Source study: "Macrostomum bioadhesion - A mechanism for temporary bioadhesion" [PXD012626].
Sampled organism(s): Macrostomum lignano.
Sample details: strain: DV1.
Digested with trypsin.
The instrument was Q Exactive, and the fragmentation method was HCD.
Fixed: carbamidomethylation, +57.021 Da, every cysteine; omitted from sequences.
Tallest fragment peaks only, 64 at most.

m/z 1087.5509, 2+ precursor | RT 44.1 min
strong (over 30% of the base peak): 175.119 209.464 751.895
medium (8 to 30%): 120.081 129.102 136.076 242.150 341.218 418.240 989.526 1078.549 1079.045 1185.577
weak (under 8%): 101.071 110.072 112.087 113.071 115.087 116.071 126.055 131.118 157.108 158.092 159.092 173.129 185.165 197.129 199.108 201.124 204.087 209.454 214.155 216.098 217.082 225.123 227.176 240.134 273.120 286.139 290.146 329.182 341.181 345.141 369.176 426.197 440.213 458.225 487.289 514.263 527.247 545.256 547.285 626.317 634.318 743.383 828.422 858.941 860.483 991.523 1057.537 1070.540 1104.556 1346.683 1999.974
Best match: LQSEVDRLEDELLSEKDR
Probability correct: 0.99
PTMs: none | Elemental formula: C90H152N26O36 | Calculated mass: 2173.0863 Da | Mass error: +0.5 ppm | Matched intensity: 66% | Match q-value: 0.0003
Fragment assignments:
y1	175.119
y2	290.146
y3	418.240
y4	547.285
y5	634.318
y7	860.483
y8	989.526
y9	1104.556
y11	1346.683
y12^2	751.895
y14^2	858.941
b2	242.150
b3	329.182
b4	458.225
b7	828.422
b9	1070.540
b10	1185.577
b17	1999.974
y1-H2O	157.108
y1-NH3	158.092
y2-NH3	273.120
y12-NH3^2	743.383
b2-NH3	225.123
b4-H2O	440.213
a2	214.155
precursor-H2O^2	1078.549
precursor-NH3^2	1079.045
int(LS-CO)	173.129
int(LS)	201.124
int(QS)	216.098
int(SE)	217.082
int(LL)	227.176
int(QSE)	345.141
int(DRLE)	514.263
Imm-Q	101.071
Imm-R-NH3	112.087